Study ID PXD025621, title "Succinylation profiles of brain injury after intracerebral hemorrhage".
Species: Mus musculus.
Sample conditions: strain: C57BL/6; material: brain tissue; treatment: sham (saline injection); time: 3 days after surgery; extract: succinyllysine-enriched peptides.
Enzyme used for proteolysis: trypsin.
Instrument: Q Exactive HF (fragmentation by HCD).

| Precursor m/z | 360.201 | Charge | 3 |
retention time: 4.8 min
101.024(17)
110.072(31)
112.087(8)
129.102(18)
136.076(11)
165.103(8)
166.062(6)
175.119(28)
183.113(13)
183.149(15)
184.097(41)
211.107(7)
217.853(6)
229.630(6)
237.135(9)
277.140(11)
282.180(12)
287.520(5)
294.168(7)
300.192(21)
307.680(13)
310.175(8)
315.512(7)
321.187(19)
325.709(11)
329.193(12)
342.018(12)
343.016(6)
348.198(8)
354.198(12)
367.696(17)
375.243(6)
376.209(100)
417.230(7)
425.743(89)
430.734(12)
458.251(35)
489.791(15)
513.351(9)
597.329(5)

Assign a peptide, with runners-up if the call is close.
K(succ)VHRPWR [secure, 99%]

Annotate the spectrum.
- imm(H), 110.072
- imm(R-NH3), 112.087
- y(1), 175.119
- y(3)++, 229.630
- int(VH), 237.135
- int(HR), 294.168
- a(2), 300.192
- y(4)++, 307.680
- b(2)-H2O, 310.175
- p-H2O+++, 354.198
- y(5)-NH3++, 367.696
- y(5)++, 376.209
- y(6)-NH3++, 417.230
- y(6)++, 425.743
- y(3), 458.251
- y(4)-NH3, 597.329

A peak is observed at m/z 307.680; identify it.
At m/z 307.680 the ion is y(4)++, which denotes the last 4 residues (RPWR), charge 2+.